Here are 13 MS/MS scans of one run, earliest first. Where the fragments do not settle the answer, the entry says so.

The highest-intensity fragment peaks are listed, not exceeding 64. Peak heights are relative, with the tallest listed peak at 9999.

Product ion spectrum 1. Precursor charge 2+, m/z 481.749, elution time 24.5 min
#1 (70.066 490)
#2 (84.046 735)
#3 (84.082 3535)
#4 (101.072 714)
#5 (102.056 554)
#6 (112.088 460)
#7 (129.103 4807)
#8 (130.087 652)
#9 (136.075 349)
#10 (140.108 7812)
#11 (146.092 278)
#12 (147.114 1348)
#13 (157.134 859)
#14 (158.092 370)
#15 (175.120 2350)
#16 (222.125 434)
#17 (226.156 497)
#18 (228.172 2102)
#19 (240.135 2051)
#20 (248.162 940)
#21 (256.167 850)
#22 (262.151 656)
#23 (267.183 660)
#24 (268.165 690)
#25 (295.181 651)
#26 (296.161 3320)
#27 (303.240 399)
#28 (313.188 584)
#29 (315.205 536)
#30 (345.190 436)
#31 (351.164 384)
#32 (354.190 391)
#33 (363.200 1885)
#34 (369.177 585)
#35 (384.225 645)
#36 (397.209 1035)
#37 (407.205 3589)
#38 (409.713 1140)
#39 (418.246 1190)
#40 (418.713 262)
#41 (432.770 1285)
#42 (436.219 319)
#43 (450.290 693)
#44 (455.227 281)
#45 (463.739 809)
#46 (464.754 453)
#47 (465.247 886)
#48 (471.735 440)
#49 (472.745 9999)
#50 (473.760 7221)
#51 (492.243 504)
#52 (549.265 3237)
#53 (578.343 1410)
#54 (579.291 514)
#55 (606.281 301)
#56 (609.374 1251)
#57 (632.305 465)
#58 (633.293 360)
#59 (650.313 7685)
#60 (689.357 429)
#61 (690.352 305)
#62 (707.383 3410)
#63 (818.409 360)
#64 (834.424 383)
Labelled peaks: {"y1": 175.120, "y2": 262.151, "y3": 363.200, "y4": 492.243, "y5": 549.265, "y6": 650.313, "b2": 313.188, "y1-NH3": 158.092, "y3-H2O": 345.190, "y6-H2O": 632.305, "b2-H2O": 295.181, "b2-NH3": 296.161, "b3-NH3": 397.209, "a1": 101.072, "precursor-H2O^2": 472.745, "imm E-H2O": 84.046, "imm E": 102.056, "imm R-NH3": 112.088}
Best hit: QK(+56.03)TGETSR
Confidence in the match: 90%

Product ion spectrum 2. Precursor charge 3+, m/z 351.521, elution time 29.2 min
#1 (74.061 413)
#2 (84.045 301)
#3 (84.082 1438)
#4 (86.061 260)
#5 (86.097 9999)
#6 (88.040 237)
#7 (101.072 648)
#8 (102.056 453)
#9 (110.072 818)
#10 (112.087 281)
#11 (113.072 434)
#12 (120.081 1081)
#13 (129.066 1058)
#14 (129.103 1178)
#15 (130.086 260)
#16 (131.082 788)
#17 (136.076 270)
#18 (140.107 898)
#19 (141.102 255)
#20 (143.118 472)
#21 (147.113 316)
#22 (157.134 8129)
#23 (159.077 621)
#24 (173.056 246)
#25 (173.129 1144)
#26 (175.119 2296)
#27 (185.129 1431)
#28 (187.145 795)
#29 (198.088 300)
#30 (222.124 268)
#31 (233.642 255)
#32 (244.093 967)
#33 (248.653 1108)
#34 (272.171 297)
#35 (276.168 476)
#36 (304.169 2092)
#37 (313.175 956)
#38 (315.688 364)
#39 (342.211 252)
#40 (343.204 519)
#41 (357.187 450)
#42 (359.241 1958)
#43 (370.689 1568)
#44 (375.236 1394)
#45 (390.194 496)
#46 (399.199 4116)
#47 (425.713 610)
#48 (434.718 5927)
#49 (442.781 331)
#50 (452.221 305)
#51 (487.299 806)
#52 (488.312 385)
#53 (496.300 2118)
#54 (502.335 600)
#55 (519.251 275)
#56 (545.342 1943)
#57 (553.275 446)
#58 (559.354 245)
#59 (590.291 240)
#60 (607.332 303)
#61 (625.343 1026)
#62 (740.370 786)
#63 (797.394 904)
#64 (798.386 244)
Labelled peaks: {"y1": 175.119, "y2": 359.241, "y3": 496.300, "y3^2": 248.653, "y4": 625.343, "y4^2": 313.175, "y5": 740.370, "y5^2": 370.689, "y6": 797.394, "y6^2": 399.199, "y7^2": 434.718, "b2": 185.129, "y2-NH3": 342.211, "y4-H2O": 607.332, "y4-H2O^2": 304.169, "y6-H2O^2": 390.194, "y7-H2O^2": 425.713, "a2": 157.134, "int AG-CO": 101.072, "int AG": 129.066, "int GD": 173.056, "int AGD": 244.093, "imm E-H2O": 84.045, "imm L/I": 86.097, "imm D": 88.040, "imm E": 102.056, "imm H": 110.072, "imm R-NH3": 112.087}
Best hit: AIAGDEHK(+56.03)R
Confidence in the match: 90%

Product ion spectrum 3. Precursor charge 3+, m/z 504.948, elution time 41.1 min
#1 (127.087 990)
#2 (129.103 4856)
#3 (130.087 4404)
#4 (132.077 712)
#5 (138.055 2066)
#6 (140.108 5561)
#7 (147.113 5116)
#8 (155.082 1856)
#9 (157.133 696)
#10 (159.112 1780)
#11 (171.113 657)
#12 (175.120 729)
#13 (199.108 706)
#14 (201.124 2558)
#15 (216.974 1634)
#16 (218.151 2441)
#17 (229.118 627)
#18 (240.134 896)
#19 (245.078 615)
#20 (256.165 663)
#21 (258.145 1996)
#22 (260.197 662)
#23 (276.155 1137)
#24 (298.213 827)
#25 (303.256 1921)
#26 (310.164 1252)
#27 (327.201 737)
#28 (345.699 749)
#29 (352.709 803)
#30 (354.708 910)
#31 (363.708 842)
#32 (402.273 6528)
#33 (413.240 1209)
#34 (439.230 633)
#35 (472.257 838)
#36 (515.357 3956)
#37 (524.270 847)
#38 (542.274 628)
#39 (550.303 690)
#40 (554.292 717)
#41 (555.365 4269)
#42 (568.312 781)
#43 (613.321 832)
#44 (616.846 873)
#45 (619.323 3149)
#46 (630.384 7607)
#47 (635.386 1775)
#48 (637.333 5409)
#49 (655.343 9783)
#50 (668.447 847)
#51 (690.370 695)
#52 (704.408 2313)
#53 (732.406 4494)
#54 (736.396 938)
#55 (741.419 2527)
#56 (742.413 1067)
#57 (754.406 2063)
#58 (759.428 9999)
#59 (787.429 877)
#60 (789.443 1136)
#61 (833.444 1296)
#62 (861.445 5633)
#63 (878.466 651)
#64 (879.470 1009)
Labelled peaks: {"y1": 147.113, "y2": 218.151, "y3": 402.273, "y4": 515.357, "y5": 630.384, "y6": 759.428, "b2": 199.108, "b3": 327.201, "b6": 568.312, "b7": 655.343, "b8": 754.406, "y1-H2O": 129.103, "y1-NH3": 130.087, "y2-NH3": 201.124, "y6-H2O": 741.419, "b6-H2O": 550.303, "b7-H2O": 637.333, "b8-H2O": 736.396, "a2": 171.113, "int GP-CO": 127.087, "int GP": 155.082, "int VE": 229.118, "int ED": 245.078, "int K(+56.03)A": 256.165, "int IK(+56.03)": 298.213, "int DIK(+56.03)": 413.240, "int PKGPSS": 554.292}
Best hit: TPKGPSSVEDIK(+56.03)AK
Confidence in the match: 90%

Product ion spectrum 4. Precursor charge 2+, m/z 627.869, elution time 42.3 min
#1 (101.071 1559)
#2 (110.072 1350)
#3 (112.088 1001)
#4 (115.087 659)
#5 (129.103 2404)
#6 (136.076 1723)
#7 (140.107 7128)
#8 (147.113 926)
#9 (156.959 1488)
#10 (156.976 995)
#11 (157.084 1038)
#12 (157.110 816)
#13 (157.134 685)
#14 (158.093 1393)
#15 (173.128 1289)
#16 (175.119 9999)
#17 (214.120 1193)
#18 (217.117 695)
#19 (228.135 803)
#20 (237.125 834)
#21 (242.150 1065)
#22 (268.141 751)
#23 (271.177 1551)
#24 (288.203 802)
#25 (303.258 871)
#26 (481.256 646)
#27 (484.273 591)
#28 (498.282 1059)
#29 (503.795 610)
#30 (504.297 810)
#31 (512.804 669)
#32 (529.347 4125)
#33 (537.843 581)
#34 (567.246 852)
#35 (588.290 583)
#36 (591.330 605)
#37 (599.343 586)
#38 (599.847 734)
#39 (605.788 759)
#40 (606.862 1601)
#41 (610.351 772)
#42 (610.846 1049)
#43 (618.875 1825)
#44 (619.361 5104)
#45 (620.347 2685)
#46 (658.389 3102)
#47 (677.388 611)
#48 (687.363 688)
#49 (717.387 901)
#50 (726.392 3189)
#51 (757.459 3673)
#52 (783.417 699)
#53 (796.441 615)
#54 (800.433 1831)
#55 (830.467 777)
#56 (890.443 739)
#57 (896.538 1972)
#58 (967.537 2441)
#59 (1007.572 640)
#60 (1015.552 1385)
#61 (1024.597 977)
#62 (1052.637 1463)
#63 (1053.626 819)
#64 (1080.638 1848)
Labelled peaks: {"y1": 175.119, "y2": 288.203, "y4": 529.347, "y5": 658.389, "y6": 757.459, "b3": 214.120, "b5": 498.282, "b7": 726.392, "b8": 783.417, "b9": 967.537, "b9^2": 484.273, "y1-H2O": 157.110, "y1-NH3": 158.093, "y2-NH3": 271.177, "y7-NH3": 896.538, "y8-NH3": 1024.597, "y8-NH3^2": 512.804, "b5-NH3": 481.256, "precursor-NH3^2": 619.361, "int VQ": 228.135, "int GK(+56.03)": 242.150, "imm Q": 101.071, "imm R-NH3": 112.088}
Best hit: GGVQRVEGK(+56.03)LR
Confidence in the match: 90%

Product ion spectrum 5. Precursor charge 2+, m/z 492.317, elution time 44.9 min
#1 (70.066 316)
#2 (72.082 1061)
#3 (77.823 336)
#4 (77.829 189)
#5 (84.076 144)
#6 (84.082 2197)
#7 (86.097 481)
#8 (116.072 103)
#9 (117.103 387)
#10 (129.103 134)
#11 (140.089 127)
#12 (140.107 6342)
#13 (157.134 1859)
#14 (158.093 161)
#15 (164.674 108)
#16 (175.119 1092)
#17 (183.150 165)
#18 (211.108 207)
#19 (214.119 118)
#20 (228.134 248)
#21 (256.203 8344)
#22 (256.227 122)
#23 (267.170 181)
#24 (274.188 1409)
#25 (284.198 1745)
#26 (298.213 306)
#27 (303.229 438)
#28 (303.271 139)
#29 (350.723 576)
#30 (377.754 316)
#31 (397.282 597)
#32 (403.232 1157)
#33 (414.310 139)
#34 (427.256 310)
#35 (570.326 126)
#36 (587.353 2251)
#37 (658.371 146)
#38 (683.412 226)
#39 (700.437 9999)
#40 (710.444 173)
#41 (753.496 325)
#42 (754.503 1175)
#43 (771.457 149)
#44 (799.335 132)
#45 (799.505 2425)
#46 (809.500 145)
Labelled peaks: {"y1": 175.119, "y2": 274.188, "y3": 403.232, "y4": 587.353, "y5": 700.437, "y5^2": 350.723, "y6": 799.505, "b2": 284.198, "b3": 397.282, "b5": 710.444, "y1-NH3": 158.093, "y4-NH3": 570.326, "y5-NH3": 683.412, "b2-NH3": 267.170, "a1": 157.134, "a2": 256.203, "int LK(+56.03)": 298.213, "int LK(+56.03)E": 427.256, "imm V": 72.082, "imm L/I": 86.097}
Best hit: K(+56.03)VLK(+56.03)EVR
Confidence in the match: 85%

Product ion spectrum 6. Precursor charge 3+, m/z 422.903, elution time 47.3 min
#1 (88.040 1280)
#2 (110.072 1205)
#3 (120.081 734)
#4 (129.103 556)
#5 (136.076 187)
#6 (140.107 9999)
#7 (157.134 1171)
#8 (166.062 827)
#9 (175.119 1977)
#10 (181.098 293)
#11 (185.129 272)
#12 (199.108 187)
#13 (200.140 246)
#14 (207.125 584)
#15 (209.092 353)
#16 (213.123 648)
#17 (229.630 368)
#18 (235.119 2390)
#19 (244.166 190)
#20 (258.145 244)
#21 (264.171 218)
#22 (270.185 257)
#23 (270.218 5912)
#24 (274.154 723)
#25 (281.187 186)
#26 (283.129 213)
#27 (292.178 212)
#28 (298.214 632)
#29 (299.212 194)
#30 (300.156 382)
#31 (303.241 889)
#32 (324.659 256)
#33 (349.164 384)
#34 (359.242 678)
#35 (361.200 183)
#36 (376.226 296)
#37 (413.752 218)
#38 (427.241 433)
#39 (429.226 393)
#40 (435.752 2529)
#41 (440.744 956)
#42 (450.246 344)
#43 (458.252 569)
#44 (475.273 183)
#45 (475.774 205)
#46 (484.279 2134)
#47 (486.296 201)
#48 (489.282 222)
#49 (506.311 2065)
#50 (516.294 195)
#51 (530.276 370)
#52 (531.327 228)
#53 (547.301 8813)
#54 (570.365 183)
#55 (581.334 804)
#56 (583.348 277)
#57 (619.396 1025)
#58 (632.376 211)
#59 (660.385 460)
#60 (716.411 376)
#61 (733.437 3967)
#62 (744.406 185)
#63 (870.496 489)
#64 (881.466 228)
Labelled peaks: {"y1": 175.119, "y2": 359.242, "y3": 506.311, "y4": 619.396, "y5": 733.437, "y6": 870.496, "y6^2": 435.752, "y7^2": 484.279, "b2": 300.156, "b3^2": 199.108, "b5^2": 324.659, "y3-NH3": 489.282, "y5-NH3": 716.411, "y6-NH3^2": 427.241, "b2-NH3": 283.129, "a1": 88.040, "int PHN": 349.164, "imm H": 110.072, "imm F": 120.081}
Best hit: DK(+56.03)PHNIFK(+56.03)R
Confidence in the match: 90%

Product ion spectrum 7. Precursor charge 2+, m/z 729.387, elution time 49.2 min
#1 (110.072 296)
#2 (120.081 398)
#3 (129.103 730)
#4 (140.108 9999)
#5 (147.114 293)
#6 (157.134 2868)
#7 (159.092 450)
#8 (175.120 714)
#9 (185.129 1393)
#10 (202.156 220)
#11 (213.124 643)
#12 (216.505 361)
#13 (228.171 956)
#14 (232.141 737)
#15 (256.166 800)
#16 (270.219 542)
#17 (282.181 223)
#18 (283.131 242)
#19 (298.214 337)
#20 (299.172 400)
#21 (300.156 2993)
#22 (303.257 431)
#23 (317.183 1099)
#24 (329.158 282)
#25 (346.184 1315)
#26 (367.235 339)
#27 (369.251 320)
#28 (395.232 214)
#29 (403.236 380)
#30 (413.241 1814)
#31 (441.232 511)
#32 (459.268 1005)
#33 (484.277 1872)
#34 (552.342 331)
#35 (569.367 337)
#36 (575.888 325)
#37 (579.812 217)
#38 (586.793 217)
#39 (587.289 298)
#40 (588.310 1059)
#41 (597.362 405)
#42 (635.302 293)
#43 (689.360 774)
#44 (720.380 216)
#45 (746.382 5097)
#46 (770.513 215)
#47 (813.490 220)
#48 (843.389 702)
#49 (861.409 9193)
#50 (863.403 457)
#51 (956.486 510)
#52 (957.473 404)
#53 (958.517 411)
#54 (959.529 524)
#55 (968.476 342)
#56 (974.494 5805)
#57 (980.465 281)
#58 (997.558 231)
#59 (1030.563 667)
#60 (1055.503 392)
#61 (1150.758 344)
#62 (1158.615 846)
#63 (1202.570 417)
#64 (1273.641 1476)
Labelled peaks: {"y1": 175.120, "y2": 232.141, "y3": 346.184, "y4": 459.268, "y5": 588.310, "y6": 689.360, "y7": 746.382, "y8": 861.409, "y9": 974.494, "y10": 1158.615, "y10^2": 579.812, "y11": 1273.641, "b2": 185.129, "b3": 300.156, "b4": 484.277, "b5": 597.362, "y3-NH3": 329.158, "y9-H2O": 956.486, "y9-NH3": 957.473, "a2": 157.134, "a5": 569.367, "precursor-H2O^2": 720.380, "int K(+56.03)L-CO": 270.219, "int K(+56.03)L": 298.214, "int LDK(+56.03)": 413.241}
Best hit: ALDK(+56.03)LDGTEINGR
Confidence in the match: 90%

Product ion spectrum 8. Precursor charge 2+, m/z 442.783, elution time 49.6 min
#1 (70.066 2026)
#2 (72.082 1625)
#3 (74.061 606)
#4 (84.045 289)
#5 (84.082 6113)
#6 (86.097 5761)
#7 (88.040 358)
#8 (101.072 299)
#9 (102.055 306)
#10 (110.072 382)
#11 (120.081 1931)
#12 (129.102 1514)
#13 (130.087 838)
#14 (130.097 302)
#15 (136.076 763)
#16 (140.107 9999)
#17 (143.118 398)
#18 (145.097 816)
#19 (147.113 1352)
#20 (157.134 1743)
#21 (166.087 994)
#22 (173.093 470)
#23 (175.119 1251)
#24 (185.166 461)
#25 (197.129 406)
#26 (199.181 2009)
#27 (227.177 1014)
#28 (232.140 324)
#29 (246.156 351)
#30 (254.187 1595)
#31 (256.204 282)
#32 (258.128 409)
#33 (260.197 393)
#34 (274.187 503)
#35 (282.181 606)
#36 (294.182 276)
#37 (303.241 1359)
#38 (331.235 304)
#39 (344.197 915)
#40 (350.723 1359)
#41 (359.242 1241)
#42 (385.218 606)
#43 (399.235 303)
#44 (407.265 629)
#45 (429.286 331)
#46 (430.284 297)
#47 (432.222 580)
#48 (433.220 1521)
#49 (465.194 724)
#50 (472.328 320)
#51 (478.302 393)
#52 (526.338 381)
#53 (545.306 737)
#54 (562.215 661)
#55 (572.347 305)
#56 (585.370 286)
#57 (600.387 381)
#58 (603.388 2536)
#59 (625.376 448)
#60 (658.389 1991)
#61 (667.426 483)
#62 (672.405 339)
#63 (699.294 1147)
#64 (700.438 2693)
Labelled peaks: {"y1": 147.113, "y2": 260.197, "y3": 407.265, "y5": 603.388, "y6": 700.438, "y6^2": 350.723, "b2": 282.181, "b4": 478.302, "b5": 625.376, "y1-H2O": 129.102, "y1-NH3": 130.087, "a1": 157.134, "a2": 254.187, "int PPV": 294.182, "int PVF": 344.197, "imm P": 70.066, "imm V": 72.082, "imm K-NH3": 84.082, "imm L/I": 86.097, "imm F": 120.081}
Best hit: K(+56.03)PPVFLK
Confidence in the match: 90%

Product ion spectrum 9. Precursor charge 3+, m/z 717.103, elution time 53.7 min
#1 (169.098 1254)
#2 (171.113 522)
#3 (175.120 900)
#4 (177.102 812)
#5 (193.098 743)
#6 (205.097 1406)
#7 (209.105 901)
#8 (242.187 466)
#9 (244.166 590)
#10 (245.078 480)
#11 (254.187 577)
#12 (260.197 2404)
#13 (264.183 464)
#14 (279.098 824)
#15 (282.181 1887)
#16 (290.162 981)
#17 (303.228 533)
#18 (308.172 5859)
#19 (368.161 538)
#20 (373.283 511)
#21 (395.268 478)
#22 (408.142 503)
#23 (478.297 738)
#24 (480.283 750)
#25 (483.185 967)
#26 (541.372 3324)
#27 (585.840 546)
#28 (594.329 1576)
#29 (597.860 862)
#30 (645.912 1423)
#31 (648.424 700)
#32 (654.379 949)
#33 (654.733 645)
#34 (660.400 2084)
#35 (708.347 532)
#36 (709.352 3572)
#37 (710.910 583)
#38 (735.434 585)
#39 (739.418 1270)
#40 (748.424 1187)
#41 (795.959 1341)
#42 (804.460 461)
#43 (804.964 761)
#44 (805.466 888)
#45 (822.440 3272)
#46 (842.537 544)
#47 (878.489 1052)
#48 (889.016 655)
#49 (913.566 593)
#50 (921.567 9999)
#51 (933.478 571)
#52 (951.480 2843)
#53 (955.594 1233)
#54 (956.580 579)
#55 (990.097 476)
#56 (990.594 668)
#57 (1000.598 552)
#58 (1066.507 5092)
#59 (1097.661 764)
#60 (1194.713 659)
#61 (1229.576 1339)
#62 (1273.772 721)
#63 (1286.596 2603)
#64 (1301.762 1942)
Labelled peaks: {"y2": 260.197, "y3": 373.283, "y5": 541.372, "y8": 842.537, "y9": 913.566, "y10": 1000.598, "y11": 1097.661, "y12": 1194.713, "y12^2": 597.860, "y17^2": 921.567, "y18^2": 990.097, "y18^3": 660.400, "b2": 171.113, "b3": 308.172, "b8": 955.594, "b8^2": 478.297, "b12^2": 654.379, "b14^2": 748.424, "b15^2": 804.964, "b17^2": 889.016, "y2-H2O": 242.187, "b3-H2O": 290.162, "b14-H2O^2": 739.418, "b15-H2O^2": 795.959, "int PA": 169.098, "int AH": 209.105, "int PK(+56.03)-CO": 254.187, "int PK(+56.03)": 282.181, "int IPAI": 395.268, "int PIRPK(+56.03)": 648.424, "b15^2 M+1": 805.466, "y18^2 M+1": 990.594}
Best hit: VAHPIRPK(+56.03)PPSATSIPAILK
Confidence in the match: 85%

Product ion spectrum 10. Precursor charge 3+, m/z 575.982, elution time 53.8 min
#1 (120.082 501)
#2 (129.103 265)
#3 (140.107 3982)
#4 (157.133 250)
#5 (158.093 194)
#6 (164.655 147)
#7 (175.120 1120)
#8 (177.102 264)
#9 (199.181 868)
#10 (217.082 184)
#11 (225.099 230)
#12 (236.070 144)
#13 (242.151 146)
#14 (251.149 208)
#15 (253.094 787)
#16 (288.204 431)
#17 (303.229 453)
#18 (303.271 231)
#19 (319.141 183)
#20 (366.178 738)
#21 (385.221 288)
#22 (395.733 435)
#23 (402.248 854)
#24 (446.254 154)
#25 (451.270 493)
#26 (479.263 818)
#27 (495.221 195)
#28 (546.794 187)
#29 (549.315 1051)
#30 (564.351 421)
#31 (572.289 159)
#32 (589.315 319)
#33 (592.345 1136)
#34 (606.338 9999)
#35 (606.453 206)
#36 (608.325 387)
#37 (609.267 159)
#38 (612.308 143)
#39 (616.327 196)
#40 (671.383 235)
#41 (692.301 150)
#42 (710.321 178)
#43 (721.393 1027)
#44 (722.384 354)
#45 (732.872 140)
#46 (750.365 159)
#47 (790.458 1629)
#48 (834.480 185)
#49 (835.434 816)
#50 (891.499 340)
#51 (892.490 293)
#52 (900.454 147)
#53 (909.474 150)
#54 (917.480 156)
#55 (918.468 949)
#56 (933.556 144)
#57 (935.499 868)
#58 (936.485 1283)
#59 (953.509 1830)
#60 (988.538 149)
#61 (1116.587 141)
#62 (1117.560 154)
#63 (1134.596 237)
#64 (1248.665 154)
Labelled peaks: {"y1": 175.120, "y2": 288.204, "y3": 402.248, "y4": 549.315, "y5": 606.338, "y6": 790.458, "y6^2": 395.733, "y7": 891.499, "y7^2": 446.254, "y9": 1134.596, "b4": 479.263, "b5": 592.345, "b6": 721.393, "b7": 835.434, "b8": 936.485, "b10^2": 589.315, "y1-NH3": 158.093, "y3-NH3": 385.221, "y9-H2O": 1116.587, "y9-NH3": 1117.560, "b8-H2O": 918.468, "a2": 199.181, "a4": 451.270, "a5": 564.351, "int DH-CO": 225.099, "int K(+56.03)G": 242.151, "int HL": 251.149, "int DH": 253.094, "int GFN": 319.141, "int IDH": 366.178, "int DHLE": 495.221, "imm F": 120.082}
Best hit: LIDHLENTK(+56.03)GFNLR
Confidence in the match: 90%

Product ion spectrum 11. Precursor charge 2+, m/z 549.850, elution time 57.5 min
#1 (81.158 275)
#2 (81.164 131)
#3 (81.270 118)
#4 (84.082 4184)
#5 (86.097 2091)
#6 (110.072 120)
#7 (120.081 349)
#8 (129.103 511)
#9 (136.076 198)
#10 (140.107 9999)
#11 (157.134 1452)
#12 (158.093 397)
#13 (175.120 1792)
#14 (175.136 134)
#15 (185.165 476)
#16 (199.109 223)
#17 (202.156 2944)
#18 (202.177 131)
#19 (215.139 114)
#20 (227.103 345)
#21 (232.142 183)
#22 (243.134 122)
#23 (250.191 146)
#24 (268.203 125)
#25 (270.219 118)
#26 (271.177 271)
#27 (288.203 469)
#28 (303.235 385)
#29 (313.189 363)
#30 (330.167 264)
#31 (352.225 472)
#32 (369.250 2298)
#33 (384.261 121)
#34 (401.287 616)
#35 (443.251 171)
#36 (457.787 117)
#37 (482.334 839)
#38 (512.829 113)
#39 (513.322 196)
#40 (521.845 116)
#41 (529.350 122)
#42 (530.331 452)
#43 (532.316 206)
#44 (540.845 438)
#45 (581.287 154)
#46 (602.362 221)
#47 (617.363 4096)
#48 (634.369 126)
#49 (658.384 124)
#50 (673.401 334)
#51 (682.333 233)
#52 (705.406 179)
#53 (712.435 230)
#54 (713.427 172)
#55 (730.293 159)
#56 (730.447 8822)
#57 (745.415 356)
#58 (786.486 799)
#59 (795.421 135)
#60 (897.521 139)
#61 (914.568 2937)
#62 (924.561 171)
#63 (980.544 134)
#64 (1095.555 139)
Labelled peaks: {"y1": 175.120, "y2": 288.203, "y3": 401.287, "y4": 530.331, "y5": 617.363, "y6": 730.447, "y7": 914.568, "y7^2": 457.787, "b2": 369.250, "b3": 482.334, "y1-NH3": 158.093, "y2-NH3": 271.177, "y3-NH3": 384.261, "y6-H2O": 712.435, "y6-NH3": 713.427, "b2-NH3": 352.225, "a1": 157.134, "precursor-H2O^2": 540.845, "int EL-CO": 215.139, "int EL": 243.134, "int LSE": 330.167, "int LSEL": 443.251, "imm L/I": 86.097}
Best hit: K(+56.03)K(+56.03)LSELLR
Confidence in the match: 90%

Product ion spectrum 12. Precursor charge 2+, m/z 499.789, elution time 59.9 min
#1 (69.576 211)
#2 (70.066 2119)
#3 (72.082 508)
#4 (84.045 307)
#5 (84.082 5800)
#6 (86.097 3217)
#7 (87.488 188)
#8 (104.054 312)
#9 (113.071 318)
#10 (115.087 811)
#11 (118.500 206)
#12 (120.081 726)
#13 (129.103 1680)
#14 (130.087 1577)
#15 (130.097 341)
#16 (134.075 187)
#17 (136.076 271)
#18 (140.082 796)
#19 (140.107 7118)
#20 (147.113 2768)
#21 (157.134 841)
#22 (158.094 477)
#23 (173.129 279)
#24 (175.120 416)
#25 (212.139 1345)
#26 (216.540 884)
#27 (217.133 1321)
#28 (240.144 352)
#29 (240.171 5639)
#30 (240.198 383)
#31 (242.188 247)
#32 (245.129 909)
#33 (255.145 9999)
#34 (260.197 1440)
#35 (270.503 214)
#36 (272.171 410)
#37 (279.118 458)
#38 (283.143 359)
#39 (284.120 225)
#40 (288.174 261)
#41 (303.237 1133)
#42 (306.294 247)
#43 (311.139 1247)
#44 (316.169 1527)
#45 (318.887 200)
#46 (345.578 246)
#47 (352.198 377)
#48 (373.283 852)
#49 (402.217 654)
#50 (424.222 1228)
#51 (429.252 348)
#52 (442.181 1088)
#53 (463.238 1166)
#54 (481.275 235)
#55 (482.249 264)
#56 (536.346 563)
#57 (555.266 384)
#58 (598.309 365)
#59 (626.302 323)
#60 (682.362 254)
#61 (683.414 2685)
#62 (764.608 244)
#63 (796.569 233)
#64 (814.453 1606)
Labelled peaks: {"y1": 147.113, "y2": 260.197, "y3": 373.283, "y4": 536.346, "y5": 683.414, "y6": 814.453, "b2": 316.169, "b3": 463.238, "b4": 626.302, "y1-H2O": 129.103, "y1-NH3": 130.087, "y2-H2O": 242.188, "a1": 157.134, "a2": 288.174, "a4": 598.309, "int FYL": 424.222, "int MFY": 442.181, "int MFYL": 555.266, "imm K-NH3": 84.082, "imm L/I": 86.097, "imm M": 104.054, "imm F": 120.081, "imm Y": 136.076}
Best hit: K(+56.03)MFYLLK
Confidence in the match: 90%

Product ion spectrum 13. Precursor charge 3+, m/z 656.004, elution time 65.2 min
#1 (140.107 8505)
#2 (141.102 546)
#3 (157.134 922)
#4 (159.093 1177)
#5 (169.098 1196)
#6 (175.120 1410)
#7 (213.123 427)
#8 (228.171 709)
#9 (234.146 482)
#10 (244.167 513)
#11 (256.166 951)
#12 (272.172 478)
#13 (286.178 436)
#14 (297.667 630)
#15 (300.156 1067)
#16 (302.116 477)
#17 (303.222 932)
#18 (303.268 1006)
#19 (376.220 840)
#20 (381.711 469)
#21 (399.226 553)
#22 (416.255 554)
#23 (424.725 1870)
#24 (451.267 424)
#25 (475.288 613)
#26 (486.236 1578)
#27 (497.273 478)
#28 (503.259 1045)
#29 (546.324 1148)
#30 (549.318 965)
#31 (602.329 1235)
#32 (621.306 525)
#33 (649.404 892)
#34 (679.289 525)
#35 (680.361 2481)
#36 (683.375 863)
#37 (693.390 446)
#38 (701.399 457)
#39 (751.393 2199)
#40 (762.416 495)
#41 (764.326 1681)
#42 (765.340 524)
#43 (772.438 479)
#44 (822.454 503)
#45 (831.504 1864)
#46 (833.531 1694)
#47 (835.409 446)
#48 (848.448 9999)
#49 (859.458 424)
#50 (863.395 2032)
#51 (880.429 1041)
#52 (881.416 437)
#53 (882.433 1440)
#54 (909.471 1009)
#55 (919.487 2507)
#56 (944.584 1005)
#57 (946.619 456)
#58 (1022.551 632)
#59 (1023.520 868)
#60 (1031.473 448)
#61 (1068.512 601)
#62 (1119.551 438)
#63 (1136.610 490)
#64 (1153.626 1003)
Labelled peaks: {"y1": 175.120, "y4": 549.318, "y5": 680.361, "y6": 751.393, "y7": 848.448, "y7^2": 424.725, "y8": 919.487, "b2": 300.156, "b3": 486.236, "b5": 764.326, "b6": 863.395, "y14-H2O^2": 882.433, "a1": 157.134, "int AP-CO": 141.102, "int AP": 169.098, "int K(+56.03)A-CO": 228.171, "int K(+56.03)A": 256.166, "int DW": 302.116, "int DVK(+56.03)": 399.226, "imm W": 159.093}
Best hit: K(+56.03)DWYDVK(+56.03)APAMFNIR
Confidence in the match: 80%
Other candidates: (+56.03)-KDWYDVK(+56.03)APAMFNIR - 5%
Localization is not certain.

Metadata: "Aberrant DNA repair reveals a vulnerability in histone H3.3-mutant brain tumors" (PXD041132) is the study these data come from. The material is from Homo sapiens. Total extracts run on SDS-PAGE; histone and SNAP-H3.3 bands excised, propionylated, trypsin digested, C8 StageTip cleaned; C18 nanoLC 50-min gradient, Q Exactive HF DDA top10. Sample conditions: strain: U2OS; material: cells (histone gel bands from total extract). Protease used: trypsin. The instrument in this experiment was Q Exactive HF; ions were fragmented by HCD.